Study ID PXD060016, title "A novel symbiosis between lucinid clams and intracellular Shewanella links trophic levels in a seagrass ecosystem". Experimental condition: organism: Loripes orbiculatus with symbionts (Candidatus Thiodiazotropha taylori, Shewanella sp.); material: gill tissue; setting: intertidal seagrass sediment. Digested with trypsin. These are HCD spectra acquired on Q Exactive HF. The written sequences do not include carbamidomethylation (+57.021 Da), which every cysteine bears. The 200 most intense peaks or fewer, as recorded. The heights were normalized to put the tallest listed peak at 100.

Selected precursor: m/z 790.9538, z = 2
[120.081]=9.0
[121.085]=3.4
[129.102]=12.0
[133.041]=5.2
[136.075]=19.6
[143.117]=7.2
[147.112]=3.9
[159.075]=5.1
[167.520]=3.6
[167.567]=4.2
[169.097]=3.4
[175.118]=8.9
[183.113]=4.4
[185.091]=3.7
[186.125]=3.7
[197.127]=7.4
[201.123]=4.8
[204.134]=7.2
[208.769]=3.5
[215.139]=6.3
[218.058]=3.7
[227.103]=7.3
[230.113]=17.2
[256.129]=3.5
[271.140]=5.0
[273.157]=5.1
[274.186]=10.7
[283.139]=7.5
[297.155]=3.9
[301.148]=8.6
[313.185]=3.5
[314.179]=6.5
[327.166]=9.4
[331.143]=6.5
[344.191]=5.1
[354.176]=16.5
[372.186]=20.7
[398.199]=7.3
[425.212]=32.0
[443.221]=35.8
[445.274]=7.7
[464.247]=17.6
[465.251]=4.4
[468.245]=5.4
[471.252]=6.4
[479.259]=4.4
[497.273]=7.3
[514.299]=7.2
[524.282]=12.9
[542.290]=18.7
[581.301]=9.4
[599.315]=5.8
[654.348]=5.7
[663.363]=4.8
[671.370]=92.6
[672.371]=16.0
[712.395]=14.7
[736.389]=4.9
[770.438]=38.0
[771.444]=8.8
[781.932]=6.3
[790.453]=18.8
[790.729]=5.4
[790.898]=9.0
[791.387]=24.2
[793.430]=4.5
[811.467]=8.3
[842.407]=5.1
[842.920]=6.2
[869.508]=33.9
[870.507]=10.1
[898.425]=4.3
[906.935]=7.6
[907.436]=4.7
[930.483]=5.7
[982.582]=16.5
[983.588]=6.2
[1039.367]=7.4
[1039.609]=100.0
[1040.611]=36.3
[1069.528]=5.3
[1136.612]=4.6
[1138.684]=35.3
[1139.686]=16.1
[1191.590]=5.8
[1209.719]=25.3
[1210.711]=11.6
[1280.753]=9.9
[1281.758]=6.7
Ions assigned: y1+ 147.112, y2+ 204.134, y4+ 445.274, y6+ 671.370, y7+ 770.438, y8+ 869.508, y9+ 982.582, y10+ 1039.609, y11+ 1138.684, y12+ 1209.719, y13+ 1280.753, b2+ 159.075, b3+ 230.113, b4+ 301.148, b5+ 372.186, b6+ 443.221, b7+ 542.290, b8+ 599.315, b9+ 712.395, b10+ 811.467, b13+ 1136.612, y1-H2O+ 129.102, y2-H2O+ 186.125, y3-H2O+ 314.179, y6-NH3+ 654.348, b4-H2O+ 283.139, b5-H2O+ 354.176, b6-H2O+ 425.212, b7-H2O+ 524.282, b8-H2O+ 581.301, a4+ 273.157, a5+ 344.191, a7+ 514.299, prec-H2O++ 781.932, int VP 197.127, int PE 227.103, int GAAA 271.140, int AAAV 313.185, int PELQ 468.245, y6+ isotope 672.371, y7+ isotope 771.444, y8+ isotope 870.507, y9+ isotope 983.588, y10+ isotope 1040.611, y11+ isotope 1139.686, y13+ isotope 1281.758
Proposed peptides:
1. TGAAAAVGLVVPELQGK 0.99
Mods: none
Chemical formula: C70H121N19O22
Precursor mass error: -0.2 ppm
Share of listed intensity explained: 71%
Backbone bonds with an ion: 13 of 16
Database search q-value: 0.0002
Measured neutral mass: 1579.893 Da
Residues whose order the peaks leave open: T1-G2, P12-E13, L14-Q15